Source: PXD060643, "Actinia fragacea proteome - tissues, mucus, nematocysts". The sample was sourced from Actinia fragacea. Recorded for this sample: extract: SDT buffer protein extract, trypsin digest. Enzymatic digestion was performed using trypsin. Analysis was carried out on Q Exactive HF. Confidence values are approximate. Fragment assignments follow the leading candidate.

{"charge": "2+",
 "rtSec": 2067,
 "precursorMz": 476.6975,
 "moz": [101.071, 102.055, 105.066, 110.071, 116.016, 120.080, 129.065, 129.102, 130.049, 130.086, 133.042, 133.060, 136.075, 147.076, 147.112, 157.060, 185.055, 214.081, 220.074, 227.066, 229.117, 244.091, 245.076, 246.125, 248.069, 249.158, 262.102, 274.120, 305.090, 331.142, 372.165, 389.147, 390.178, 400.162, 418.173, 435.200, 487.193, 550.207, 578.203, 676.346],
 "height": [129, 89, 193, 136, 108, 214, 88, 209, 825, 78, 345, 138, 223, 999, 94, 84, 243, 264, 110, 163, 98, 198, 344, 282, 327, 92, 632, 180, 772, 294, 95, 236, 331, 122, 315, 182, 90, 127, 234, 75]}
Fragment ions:
m/z 101.071: imm. Q
m/z 129.065: y1-H2O+
m/z 130.049: y1-NH3+
m/z 133.042: imm. C(cam)
m/z 147.076: y1+
m/z 220.074: a2+
m/z 229.117: int(ID)
m/z 244.091: y2-H2O+
m/z 245.076: y2-NH3+
m/z 246.125: int(LC(cam)-CO)
m/z 248.069: b2+
m/z 262.102: y2+
m/z 274.120: int(LC(cam))
m/z 305.090: b3+
m/z 331.142: int(C(cam)GL)
m/z 389.147: int(C(cam)ID)
m/z 390.178: a4+
m/z 400.162: b4-H2O+
m/z 418.173: b4+
m/z 550.207: a5+
m/z 578.203: b5+
Peptide: SC(cam)GLC(cam)IDQ, secure, 99%
Modifications: carbamidomethylation on C2 and carbamidomethylation on C5
Chemical formula: C36H61N11O15S2
Theoretical neutral mass: 951.3790 Da
Error: +1.5 ppm
Backbone bonds with an ion: 6 of 7
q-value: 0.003
Protein: Uncharacterized protein LOC116306328 (LOC116306328, A0A6P8IYH9)
Position in protein: 96-103
Precursor neutral mass: 951.380 Da
Order not fixed by the main ion series: S1-C2